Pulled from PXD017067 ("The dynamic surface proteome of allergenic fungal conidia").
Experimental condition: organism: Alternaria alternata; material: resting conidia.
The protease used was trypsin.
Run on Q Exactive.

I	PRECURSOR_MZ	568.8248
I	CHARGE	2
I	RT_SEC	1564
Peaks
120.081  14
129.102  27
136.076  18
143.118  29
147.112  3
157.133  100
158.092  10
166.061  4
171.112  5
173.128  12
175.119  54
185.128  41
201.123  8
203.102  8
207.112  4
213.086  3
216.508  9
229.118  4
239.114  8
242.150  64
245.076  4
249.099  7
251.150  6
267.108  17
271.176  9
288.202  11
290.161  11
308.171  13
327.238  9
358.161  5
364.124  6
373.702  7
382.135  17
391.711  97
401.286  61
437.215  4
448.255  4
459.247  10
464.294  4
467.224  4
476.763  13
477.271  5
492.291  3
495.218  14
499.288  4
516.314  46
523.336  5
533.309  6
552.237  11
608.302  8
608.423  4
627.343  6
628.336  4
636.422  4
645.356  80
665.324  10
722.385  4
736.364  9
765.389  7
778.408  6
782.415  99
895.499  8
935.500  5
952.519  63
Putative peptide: AIGIHEDILR (99%)
Mods: none; Formula: C50H85N15O15; Matched intensity: 82%; Bond coverage: 9 of 9; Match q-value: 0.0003; Precursor neutral mass: 1135.635 Da
Labelled peaks: 175.119: y(1), 288.202: y(2), 401.286: y(3), 516.314: y(4), 645.356: y(5), 782.415: y(6), 391.711: y(6)(2+), 895.499: y(7), 448.255: y(7)(2+), 952.519: y(8), 476.763: y(8)(2+), 533.309: y(9)(2+), 185.128: b(2), 242.150: b(3), 492.291: b(5), 736.364: b(7), 158.092: y(1)-17, 271.176: y(2)-17, 499.288: y(4)-17, 627.343: y(5)-18, 765.389: y(6)-17, 935.500: y(8)-17, 157.133: a(2), 464.294: a(5), 143.118: int. IG-28, 171.112: int. IG, 201.123: int. DI-28, 229.118: int. DI, 239.114: int. HE-28, 245.076: int. ED, 249.099: int. HE-18, 251.150: int. IH, 267.108: int. HE, 308.171: int. GIH, 358.161: int. EDI, 364.124: int. HED-18, 382.135: int. HED, 437.215: int. GIHE, 495.218: int. IHED